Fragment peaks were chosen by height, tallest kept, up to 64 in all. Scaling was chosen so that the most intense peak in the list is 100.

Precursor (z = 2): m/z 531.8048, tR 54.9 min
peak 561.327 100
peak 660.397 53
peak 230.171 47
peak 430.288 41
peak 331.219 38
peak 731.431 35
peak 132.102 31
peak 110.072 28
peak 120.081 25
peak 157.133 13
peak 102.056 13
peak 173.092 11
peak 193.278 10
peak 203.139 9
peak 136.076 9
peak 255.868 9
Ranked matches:
1) [TMT6plex]-TVMVAEAL (very strong)
PTMs: a TMT 6/10/11-plex tag on the N-terminus; Calculated monoisotopic mass: 1061.5994 Da; Cleavages seen: 7 of 7; Source protein: Succinate--CoA ligase [GDP-forming] subunit beta, mitochondrial (suclg2, F1R7X5); Protein positions: 139-146; Taxon: Danio rerio; Observed mass: 1061.595 Da; Termini: one end was not made by the enzyme; Residues whose order the peaks leave open: none
Annotation: {"imm. E": 102.056, "y1": 132.102, "y2": 203.139, "tag ion": 230.171, "b1": 331.219, "b2": 430.288, "b3": 561.327, "b4": 660.397, "b5": 731.431}

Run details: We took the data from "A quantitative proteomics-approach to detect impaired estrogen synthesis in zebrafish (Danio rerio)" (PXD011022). The sample derives from Danio rerio. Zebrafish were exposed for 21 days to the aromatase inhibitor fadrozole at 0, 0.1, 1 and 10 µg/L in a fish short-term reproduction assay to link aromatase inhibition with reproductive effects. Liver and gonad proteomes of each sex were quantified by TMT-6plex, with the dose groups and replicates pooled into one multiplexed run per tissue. Recorded for this sample: material: liver; time: 21 days exposure. Digestion: trypsin. Analysis was carried out on Q Exactive.